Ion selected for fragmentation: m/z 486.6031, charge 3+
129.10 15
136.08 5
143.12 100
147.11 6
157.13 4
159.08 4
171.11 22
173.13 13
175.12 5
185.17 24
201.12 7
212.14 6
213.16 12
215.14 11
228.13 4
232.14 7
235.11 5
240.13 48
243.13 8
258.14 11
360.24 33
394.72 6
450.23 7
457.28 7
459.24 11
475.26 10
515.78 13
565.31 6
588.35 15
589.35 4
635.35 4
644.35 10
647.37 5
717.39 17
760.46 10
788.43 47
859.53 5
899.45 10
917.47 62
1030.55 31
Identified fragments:
y1 +R 175.12
y2 +G 232.14
y3 +K 360.24
y4 +D 475.26
y5 +L 588.35
y6 +E 717.39
y7 +A 788.43
y7++ 394.72
y8 +E 917.47
y8++ 459.24
y9 +I 1030.55
y9++ 515.78
y10++ +V 565.31
y12++ +GT 644.35
b2 +AV 171.11
b3 +G 228.13
y8-H2O 899.45
y8-H2O++ 450.23
y12-H2O++ 635.35
a2 143.12
internal GT 159.08
internal TV-CO 173.13
internal VI-CO 185.17
internal TV 201.12
internal VI 213.16
internal IE-CO 215.14
internal VGT-H2O 240.13
internal IE 243.13
internal VGT 258.14
Putative peptide: AVGTVIEAELDKGR
Confidence: almost certain
Could also be: none in contention
Mods: none
Molecular formula: C62H108N18O22
Monoisotopic mass: 1456.7886 Da
Intensity explained: 88%
Bonds covered: 12 of 13
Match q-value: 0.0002
Observed mass: 1456.787 Da
Stretches of unproven order: A1-V2

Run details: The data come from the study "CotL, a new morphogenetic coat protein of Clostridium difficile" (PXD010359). Biological source: Clostridioides difficile 630. Experimental condition: strain: 630; material: spores; extract: total spore proteins, urea 8 M. Cleaved with trypsin. Tandem mass spectra were obtained on Q Exactive HF by means of HCD fragmentation.